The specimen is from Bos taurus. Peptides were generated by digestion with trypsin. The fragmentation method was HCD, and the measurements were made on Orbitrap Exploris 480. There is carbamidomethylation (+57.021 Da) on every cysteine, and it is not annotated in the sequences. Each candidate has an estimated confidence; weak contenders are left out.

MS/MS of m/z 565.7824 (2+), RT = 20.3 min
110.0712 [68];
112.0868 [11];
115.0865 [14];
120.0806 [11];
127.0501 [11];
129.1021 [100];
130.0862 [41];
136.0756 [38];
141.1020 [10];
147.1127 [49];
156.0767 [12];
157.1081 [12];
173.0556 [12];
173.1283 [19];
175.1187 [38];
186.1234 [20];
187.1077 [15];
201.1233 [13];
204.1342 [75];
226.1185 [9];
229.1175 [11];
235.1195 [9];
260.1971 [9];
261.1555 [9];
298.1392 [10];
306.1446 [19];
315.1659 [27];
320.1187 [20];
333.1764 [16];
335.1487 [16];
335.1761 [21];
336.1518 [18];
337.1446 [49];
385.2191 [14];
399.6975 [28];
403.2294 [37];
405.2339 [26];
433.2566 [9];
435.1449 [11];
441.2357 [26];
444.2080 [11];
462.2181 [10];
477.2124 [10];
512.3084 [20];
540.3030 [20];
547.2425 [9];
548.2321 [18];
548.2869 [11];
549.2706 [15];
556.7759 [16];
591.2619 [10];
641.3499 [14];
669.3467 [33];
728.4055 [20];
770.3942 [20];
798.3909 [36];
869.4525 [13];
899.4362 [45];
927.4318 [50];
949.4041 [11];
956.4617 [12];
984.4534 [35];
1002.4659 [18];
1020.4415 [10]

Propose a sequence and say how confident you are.
RFHVEEEGK
Probability: 0.99
Other possibilities: nothing close

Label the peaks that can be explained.
110.0712	Imm-H
112.0868	Imm-R-NH3
120.0806	Imm-F
129.1021	y1-H2O
130.0862	y1-NH3
147.1127	y1
186.1234	y2-H2O
187.1077	y2-NH3
201.1233	int. VE-CO
204.1342	y2
229.1175	int. VE
315.1659	y3-H2O
333.1764	y3
335.1761	b5++
399.6975	b6++
441.2357	b3
444.2080	y4-H2O
462.2181	y4
512.3084	a4
540.3030	b4
556.7759	precursor-H2O++
591.2619	y5
641.3499	a5
669.3467	b5
770.3942	a6
798.3909	b6
899.4362	a7
927.4318	b7
956.4617	a8
984.4534	b8

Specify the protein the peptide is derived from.
Phosphoglycerate kinase 1 (PGK1, Q3T0P6), residues 123 to 131; number of other genes with the same peptide: 2.